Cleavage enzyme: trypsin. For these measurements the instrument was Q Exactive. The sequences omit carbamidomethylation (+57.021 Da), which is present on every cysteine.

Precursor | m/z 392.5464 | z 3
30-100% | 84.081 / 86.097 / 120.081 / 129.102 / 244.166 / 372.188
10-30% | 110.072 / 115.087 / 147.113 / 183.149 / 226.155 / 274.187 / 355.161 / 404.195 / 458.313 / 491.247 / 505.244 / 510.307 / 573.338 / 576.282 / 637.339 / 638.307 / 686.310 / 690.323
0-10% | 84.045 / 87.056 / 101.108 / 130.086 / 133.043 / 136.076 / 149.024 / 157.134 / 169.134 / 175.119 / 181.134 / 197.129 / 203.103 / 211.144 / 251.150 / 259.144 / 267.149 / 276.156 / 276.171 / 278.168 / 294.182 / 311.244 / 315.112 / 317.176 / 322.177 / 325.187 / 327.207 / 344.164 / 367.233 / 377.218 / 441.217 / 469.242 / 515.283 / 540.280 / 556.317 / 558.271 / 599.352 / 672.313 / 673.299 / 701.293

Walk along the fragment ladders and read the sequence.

The precursor, m/z 392.5464 with charge state 3+, has neutral mass 1174.617 Da.

Take water plus a proton (19.018) as the start and read the y series from the C-terminus:
y1 147.113: +128.095 = K
y2 244.166: +97.053 = P
y3 404.195: +160.029 = C(+57.02)
y4 505.244: +101.049 = T
y5 576.282: +71.038 = A
y6 690.323: +114.041 = N
From the final y ion to the full peptide (MH+): 485.30 = a stretch of undetermined residues

From these steps alone: {485.30}NATCPK.

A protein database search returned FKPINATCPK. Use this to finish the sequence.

- FKPI: calculated 485.300, observed 485.30
Calculated mass 1174.617 Da; observed 1174.617 Da.

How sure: 0.99
Peaks accounted for: 120.081 imm. F, 129.102 y1-H2O, 244.166 y2, 84.081 imm. K-NH3, 86.097 imm. L/I, 404.195 y3, 505.244 y4, 576.282 y5, 147.113 y1, 226.155 y2-H2O, 690.323 y6, 130.086 y1-NH3, 325.187 PIN internal, 276.171 b2, 87.056 imm. N, 133.043 imm. C(cam), 673.299 y6-NH3, 558.271 y5-H2O, 672.313 y6-H2O, 101.108 imm. K, 259.144 b2-NH3